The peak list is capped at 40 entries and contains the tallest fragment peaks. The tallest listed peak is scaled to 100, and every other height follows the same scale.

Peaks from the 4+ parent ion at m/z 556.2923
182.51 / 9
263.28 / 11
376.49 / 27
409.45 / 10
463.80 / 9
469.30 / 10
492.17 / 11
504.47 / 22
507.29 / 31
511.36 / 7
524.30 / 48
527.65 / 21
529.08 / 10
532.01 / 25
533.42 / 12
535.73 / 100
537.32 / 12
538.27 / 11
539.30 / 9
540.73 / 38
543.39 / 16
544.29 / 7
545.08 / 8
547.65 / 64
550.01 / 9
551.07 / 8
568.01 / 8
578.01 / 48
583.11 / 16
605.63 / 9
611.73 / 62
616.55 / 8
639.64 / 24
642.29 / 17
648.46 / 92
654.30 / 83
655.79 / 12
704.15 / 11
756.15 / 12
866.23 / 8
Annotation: [(654.30, "y15^3"), (611.73, "y14^3"), (578.01, "y13^3"), (507.29, "y11^3 or b13^3"), (376.49, "y1"), (639.64, "y9^2"), (504.47, "y2"), (583.11, "y8^2"), (533.42, "y7^2"), (263.28, "b2"), (492.17, "b4"), (866.23, "y13^2"), (616.55, "b16^3")]
Leading candidate: DM[Oxidation]QTPDIQLVHHSSIQK[TMT6plex]
P(correct): 0.98
Elemental formula: C92[13C]4H157N26[15N]O31S; Theoretical neutral mass: 2221.1364 Da; Explained intensity: 38%; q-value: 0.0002; From protein: Epsilon-sarcoglycan (Sgce, O70258); Protein positions: 350-366; Taxon: Mus musculus; Neutral mass: 2221.140 Da

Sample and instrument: Species of origin: Mus musculus. Lysate methanol-precipitated, dissolved in urea, reduced with TCEP, alkylated with iodoacetamide, biotinylated proteins enriched on streptavidin beads, trypsin digested, TMT labeled and pooled; EASY PepMap RSLC C18 nanoLC on Orbitrap Fusion Tribrid. Sample conditions: strain: C2C12; material: myoblast cells; treatment: APEX-galectin-1 proximity labeling; extract: streptavidin enrichment of biotinylated proteins. Enzymatic digestion was performed using trypsin. The peptide ions were fragmented by CID; the mass spectrometer was Orbitrap Fusion. Fragment tolerance: 0.5 m/z.